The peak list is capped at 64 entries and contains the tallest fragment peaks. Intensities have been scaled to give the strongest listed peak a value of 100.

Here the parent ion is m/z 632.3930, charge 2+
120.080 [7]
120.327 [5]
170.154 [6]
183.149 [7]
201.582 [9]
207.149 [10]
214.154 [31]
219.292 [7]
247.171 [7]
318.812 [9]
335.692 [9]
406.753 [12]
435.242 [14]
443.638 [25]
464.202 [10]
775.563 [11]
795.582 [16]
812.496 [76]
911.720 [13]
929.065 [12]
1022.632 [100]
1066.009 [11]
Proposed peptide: QLPLPSLLAGVR (toss-up)
Peak labels: 214.15 -> a2 | 406.75 -> y8^2+ | 812.50 -> y8 | 1022.63 -> y10

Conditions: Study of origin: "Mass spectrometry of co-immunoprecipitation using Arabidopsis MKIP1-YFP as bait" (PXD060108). The biological source of the sample is Arabidopsis thaliana. The sample: strain: Col-0; extract: anti-YFP co-immunoprecipitate. The proteins had been digested by trypsin. What were the spectra measured on? Q Exactive. Fragments with a clear isotope pattern were recalculated as singly charged ions.